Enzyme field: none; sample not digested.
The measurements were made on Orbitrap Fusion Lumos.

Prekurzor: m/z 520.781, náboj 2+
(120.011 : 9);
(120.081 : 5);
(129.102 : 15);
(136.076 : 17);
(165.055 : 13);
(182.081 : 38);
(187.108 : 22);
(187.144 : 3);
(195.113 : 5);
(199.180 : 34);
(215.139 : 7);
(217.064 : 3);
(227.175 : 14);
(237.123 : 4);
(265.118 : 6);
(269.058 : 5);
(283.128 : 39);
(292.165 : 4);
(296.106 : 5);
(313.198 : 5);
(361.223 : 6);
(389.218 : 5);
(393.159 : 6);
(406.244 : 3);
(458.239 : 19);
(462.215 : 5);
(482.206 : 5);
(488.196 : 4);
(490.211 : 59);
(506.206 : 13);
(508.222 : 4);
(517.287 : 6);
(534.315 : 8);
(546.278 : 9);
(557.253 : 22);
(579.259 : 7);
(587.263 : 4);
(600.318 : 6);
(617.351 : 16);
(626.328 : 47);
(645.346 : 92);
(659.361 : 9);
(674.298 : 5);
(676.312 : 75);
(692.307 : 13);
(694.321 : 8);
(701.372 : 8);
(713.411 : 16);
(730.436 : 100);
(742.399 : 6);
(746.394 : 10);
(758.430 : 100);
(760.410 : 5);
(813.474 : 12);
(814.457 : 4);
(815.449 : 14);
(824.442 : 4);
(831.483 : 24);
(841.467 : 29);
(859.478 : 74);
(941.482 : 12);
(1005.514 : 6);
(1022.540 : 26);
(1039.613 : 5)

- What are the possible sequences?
  VGRFGQLTY (99%)

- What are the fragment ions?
  120.081 is immonium F; 129.102 is a2+; 136.076 is immonium Y; 182.081 is y1+; 265.118 is y2-H2O+; 283.128 is y2+; 313.198 is b3+; 517.287 is b5+; 617.351 is a6+; 645.346 is b6+; 730.436 is a7+; 758.430 is b7+; 831.483 is a8+; 841.467 is b8-H2O+; 859.478 is b8+; 941.482 is y8+

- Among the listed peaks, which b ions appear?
  b3, b5, b6, b7 and b8.

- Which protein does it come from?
  Elongation factor G, mitochondrial (GFM1, Q96RP9, Homo sapiens), residues 362 to 370.

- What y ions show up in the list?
  y1, y2 and y8.